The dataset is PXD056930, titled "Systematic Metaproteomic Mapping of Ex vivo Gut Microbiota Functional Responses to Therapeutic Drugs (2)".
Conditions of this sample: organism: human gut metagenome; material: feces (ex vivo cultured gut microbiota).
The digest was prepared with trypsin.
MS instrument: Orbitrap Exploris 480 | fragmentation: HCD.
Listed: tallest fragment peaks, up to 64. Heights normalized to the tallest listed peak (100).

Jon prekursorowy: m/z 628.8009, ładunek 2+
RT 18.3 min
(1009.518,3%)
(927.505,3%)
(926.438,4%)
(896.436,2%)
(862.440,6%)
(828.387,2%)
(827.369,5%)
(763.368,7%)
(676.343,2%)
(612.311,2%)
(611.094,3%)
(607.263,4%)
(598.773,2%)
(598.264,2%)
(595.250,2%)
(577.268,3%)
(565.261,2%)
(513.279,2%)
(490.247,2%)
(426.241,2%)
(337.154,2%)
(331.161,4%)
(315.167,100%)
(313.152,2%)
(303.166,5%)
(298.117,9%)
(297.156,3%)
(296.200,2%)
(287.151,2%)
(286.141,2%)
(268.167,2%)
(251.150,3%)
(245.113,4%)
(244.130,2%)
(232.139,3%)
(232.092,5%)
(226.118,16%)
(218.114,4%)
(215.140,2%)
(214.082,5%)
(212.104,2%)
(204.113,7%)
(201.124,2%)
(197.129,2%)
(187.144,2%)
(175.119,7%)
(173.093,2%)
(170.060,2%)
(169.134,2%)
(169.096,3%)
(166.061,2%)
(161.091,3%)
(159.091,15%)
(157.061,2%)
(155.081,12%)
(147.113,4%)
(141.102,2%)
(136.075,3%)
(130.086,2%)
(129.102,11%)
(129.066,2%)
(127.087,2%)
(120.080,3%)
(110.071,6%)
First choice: SSGVVSYSPAM[Oxidation]R
Estimated probability: 90%
Modifications: oxidation on M11 | Matched intensity: 18% | Bonds covered: 5 of 11 | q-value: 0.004 | Precursor neutral mass: 1255.587 Da | Stretches of unproven order: S1-G3, S6-S8, P9-M11
Annotated peaks: 136.075 (immonium Y), 157.061 (b2-H2O), 175.119 (y1), 214.082 (b3-H2O), 232.092 (b3), 303.166 (a4), 313.152 (b4-H2O), 331.161 (b4), 490.247 (y4), 513.279 (y5-CH4SO), 676.343 (y6-CH4SO), 763.368 (y7-CH4SO), 827.369 (y7), 862.440 (y8-CH4SO), 926.438 (y8)